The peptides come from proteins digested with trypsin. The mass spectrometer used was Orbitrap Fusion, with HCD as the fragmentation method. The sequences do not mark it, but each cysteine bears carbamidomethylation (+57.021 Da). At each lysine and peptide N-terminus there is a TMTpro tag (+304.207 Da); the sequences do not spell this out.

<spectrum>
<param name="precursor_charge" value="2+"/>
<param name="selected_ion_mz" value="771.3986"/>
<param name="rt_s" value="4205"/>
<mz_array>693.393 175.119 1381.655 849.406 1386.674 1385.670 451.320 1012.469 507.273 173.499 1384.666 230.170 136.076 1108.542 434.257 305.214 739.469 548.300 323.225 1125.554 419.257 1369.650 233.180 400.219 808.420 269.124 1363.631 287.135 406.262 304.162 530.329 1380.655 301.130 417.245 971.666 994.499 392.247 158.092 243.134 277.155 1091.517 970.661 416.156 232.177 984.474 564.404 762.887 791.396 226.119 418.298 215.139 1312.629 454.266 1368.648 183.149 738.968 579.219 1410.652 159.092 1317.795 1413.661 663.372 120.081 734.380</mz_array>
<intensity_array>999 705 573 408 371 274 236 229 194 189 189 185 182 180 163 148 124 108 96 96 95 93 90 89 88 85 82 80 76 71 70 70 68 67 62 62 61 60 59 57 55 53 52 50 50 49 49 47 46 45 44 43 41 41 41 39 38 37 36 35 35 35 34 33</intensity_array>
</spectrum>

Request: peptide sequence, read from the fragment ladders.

From precursor m/z 771.3986 and charge 2+, the neutral mass comes to 1540.783 Da.

From the C-terminus, the y series, with water plus one proton (19.018) as its origin:
y1 175.119: +156.101 = R
y2 304.162: +129.043 = E
y3 417.245: +113.083 = L/I
y4 530.329: +113.084 = L/I
y5 693.393: +163.064 = Y
y6 808.420: +115.027 = D
y7 994.499: +186.079 = W
y8 1108.542: +114.043 = N
From the end of the y ladder to the whole peptide (MH+): 433.25 = E with the terminal +304.21

b ladder as read from the N-terminus, with a proton (1.007) as the base:
b1 434.257: +433.250 = E with the terminal +304.21
b2 548.300: +114.043 = N
b3 734.380: +186.080 = W
b4 849.406: +115.026 = D
b5 1012.469: +163.063 = Y
b6 1125.554: +113.085 = L/I
MH+ minus water minus the last b ion: 398.23 = a gap, left open

Peptide: ENWDYLLER | calculated mass: 1540.785 Da. The masses do not tell L from I, so that choice is not read from the ladders.

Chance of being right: 99%
Peak identities:
136.076,immonium Y
158.092,y1-NH3
159.092,immonium W
175.119,y1
215.139,int. LE-CO
243.134,int. LE
277.155,int. YL
287.135,y2-NH3
301.130,int. NW
304.162,y2
305.214,cleaved tag
400.219,y3-NH3
406.262,a1
416.156,int. NWD
417.245,y3
434.257,b1
530.329,y4
548.300,b2
579.219,int. NWDY
693.393,y5
734.380,b3
762.887,p-NH3++
791.396,y6-NH3
808.420,y6
849.406,b4
984.474,a5
994.499,y7
1012.469,b5
1091.517,y8-NH3
1108.542,y8
1125.554,b6